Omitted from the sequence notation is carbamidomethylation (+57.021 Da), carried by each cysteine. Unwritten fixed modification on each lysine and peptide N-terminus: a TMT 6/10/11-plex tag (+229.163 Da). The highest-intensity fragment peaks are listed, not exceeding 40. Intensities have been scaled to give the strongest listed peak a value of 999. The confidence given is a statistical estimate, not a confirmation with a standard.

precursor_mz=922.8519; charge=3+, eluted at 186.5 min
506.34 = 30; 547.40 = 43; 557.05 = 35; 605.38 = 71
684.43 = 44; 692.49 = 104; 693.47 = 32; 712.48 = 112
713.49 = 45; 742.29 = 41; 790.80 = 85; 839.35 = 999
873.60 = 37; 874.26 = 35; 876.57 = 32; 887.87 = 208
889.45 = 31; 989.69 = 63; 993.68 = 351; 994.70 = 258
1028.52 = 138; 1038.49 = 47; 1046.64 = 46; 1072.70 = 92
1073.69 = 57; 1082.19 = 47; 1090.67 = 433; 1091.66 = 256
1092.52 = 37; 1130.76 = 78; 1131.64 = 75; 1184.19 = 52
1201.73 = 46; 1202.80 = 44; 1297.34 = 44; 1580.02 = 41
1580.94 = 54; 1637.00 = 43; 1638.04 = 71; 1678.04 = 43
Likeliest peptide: EFVSPSLTPPPAIAHPALPTIPER
Certainty: 99%
Precursor mass error: +0.7 ppm
Bonds covered: 12 of 23
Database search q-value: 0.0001
Measured neutral mass: 2765.534 Da
Order taken from the database: E1-F2, P5-S6, P11-I13, P16-L18, P19-R24
Ion assignments: b2+ 506.34, b3+ 605.38, y13-H2O++ 684.43, b4+ 692.49, y6+ 712.48, y6+ iso1 713.49, y14++ 742.29, y15++ 790.80, y16++ 839.35, b6+ 876.57, b15++ 887.87, y17++ 889.45, y9+ 993.68, y9+ iso1 994.70, b18++ 1028.52, b8-H2O+ or y21-H2O++ 1072.70, b8+ 1090.67, b8+ iso1 1091.66, y10+ 1130.76, y11+ 1201.73, y15+ 1580.02, b14+ 1637.00

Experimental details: Species sampled: Homo sapiens. Digestion was done with trypsin. Measured on Orbitrap Fusion Lumos (CID). Fragment m/z values are accurate only to about 0.5.